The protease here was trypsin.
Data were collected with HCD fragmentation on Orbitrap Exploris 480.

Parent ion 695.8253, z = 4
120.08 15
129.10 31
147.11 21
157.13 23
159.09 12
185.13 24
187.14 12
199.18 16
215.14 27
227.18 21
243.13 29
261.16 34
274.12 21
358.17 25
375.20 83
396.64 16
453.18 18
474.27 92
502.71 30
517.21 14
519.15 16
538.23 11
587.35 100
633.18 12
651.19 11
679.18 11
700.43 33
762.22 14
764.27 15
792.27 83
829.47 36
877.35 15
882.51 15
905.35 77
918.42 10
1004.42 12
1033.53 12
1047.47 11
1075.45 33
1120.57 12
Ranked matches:
1. IC(+57.02)QDC(+57.02)DLVALLEDDSGM(+15.99)ELLVNNK [very strong, 99%]
Error: +0.2 ppm; Backbone bonds with an ion: 15 of 23; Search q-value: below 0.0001; Measured neutral mass: 2779.272 Da
Peak identities: 129.10 y1-H2O, 147.11 y1, 157.13 internal-AL-CO, 185.13 internal-AL, 199.18 internal-LL-CO, 215.14 internal-LE-CO, 227.18 internal-LL, 243.13 internal-LE, 261.16 y2, 274.12 b2, 358.17 y3-NH3, 375.20 y3, 474.27 y4, 517.21 b4, 519.15 internal-QDC(+57.02)D, 587.35 y5, 700.43 y6, 764.27 a6, 792.27 b6, 829.47 y7, 877.35 a7, 905.35 b7, 1004.42 b8, 1033.53 y9, 1075.45 b9, 1120.57 y10